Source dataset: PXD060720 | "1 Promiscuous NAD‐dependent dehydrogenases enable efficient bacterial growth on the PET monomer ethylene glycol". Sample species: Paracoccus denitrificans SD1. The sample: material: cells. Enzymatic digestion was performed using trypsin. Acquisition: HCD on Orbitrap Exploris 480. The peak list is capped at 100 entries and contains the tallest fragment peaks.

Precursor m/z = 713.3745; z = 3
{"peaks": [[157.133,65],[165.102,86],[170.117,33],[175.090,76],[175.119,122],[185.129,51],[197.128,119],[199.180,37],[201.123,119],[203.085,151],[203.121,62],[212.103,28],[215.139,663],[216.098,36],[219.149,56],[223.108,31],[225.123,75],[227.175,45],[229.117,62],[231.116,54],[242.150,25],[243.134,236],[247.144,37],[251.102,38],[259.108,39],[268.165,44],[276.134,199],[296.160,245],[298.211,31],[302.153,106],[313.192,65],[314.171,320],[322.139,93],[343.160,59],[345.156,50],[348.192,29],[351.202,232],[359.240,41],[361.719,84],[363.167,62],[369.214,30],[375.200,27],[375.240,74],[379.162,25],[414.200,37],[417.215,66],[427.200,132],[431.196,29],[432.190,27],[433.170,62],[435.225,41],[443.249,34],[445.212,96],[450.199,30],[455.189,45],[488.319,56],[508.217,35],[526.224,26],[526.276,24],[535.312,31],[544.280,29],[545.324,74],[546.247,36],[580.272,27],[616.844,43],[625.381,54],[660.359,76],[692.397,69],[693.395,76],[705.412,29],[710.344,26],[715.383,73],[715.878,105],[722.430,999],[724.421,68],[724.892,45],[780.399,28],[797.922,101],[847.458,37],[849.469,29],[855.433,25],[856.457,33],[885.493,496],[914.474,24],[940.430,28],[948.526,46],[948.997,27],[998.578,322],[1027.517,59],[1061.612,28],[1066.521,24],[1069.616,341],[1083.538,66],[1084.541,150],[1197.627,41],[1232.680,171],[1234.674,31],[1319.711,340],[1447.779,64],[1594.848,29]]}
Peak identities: 157.133 (int(IA-CO)) | 175.090 (int(AM-CO)) | 175.119 (y1) | 185.129 (int(IA)) | 201.123 (int(TV)) | 203.085 (int(AM)) | 203.121 (int(MV-CO)) | 215.139 (a2) | 216.098 (int(QS)) | 219.149 (int(VF-CO)) | 223.108 (int(SY-CO)) | 225.123 (b2-H2O) | 231.116 (int(MV)) | 243.134 (b2) | 247.144 (int(VF)) | 251.102 (int(SY)) | 276.134 (int(FQ)) | 296.160 (b3-H2O) | 302.153 (int(AMV)) | 313.192 (y5(2+)) | 314.171 (b3) | 322.139 (int(SYA)) | 345.156 (int(FQS-H2O)) | 348.192 (int(YAL)) | 361.719 (y6(2+)) | 363.167 (int(FQS)) | 375.200 (int(VFQ)) | 379.162 (int(QSY)) | 417.215 (a4) | 427.200 (b4-H2O) | 435.225 (int(SYAL)) | 443.249 (y7(2+)) | 445.212 (b4) | 450.199 (int(QSYA)) | 488.319 (y4) | 535.312 (y9(2+)) | 544.280 (b5) | 616.844 (y10(2+)) | 625.381 (y5) | 660.359 (y11(2+)) | 715.383 (y12-H2O(2+)) | 715.878 (y12-NH3(2+)) | 722.430 (y6) | 797.922 (y13(2+)) | 847.458 (y14(2+)) | 885.493 (y7) | 998.578 (y8) | 1069.616 (y9) | 1232.680 (y10) | 1319.711 (y11) | 1447.779 (y12) | 1594.848 (y13)
Match: EIAMVFQSYALYPHLTVR (0.99)
Molecular formula: C100H152N24O26S | Precursor mass error: -0.6 ppm | Intensity explained: 75% | Backbone bonds with an ion: 14 of 17 | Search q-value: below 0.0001 | Protein: Carbohydrate ABC transporter ATP-binding protein, CUT1 family (Pden_2469, A1B4W2) | Residues: 76-93 | Protein's organism: Paracoccus denitrificans | Neutral mass: 2137.102 Da
Likely also present: DLNAPNQDALGGNYFWALR (3+), giving 229.117 (b2) | 343.160 (b3) | 359.240 (y3) | 414.200 (b4) | 545.324 (y4) | 1083.538 (y9)